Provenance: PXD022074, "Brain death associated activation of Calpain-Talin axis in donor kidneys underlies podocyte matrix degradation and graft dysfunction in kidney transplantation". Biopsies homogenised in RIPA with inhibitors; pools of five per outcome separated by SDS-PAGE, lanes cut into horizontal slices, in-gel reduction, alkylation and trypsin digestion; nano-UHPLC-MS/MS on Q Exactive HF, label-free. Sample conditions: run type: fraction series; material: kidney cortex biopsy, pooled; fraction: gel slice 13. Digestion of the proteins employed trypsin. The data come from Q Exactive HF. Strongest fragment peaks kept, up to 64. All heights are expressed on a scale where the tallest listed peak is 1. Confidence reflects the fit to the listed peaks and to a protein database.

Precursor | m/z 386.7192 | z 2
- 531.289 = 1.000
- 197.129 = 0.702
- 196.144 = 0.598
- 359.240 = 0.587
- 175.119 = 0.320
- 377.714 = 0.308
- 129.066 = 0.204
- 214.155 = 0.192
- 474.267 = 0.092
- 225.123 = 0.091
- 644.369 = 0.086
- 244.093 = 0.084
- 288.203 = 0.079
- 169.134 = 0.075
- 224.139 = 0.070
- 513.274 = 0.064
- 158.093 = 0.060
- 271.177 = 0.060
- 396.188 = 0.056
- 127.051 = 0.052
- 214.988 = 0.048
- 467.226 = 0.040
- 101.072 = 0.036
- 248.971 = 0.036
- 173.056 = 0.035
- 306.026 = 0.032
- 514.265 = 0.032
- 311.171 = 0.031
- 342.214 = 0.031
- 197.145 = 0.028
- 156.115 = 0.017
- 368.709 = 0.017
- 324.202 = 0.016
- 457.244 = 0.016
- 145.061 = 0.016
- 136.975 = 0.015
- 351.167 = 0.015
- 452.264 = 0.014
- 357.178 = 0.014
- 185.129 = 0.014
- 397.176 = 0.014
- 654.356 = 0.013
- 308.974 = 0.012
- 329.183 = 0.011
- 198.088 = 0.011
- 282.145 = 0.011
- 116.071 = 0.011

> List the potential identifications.
QIGDALR, 99%

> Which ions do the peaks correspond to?
531.289 (y5), 359.240 (y3), 175.119 (y1), 377.714 (parent-18^2), 214.155 (a2), 474.267 (y4), 225.123 (b2-17), 644.369 (y6), 244.093 (internal GDA), 288.203 (y2), 224.139 (b2-18), 513.274 (y5-18), 158.093 (y1-17), 271.177 (a3), 396.188 (b4-18), 467.226 (b5-18), 101.072 (a1), 173.056 (internal GD), 514.265 (y5-17), 342.214 (y3-17), 457.244 (y4-17), 145.061 (internal GD-28), 357.178 (internal IGDA), 185.129 (internal AL), 397.176 (b4-17), 282.145 (b3-17)

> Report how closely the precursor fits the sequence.
The m/z should be 386.7192 in theory, so the error is -0.1 ppm.

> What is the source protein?
Alpha-aminoadipic semialdehyde dehydrogenase (ALDH7A1, P49419), residues 116 to 122; the same sequence is also encoded elsewhere (other genes: 1).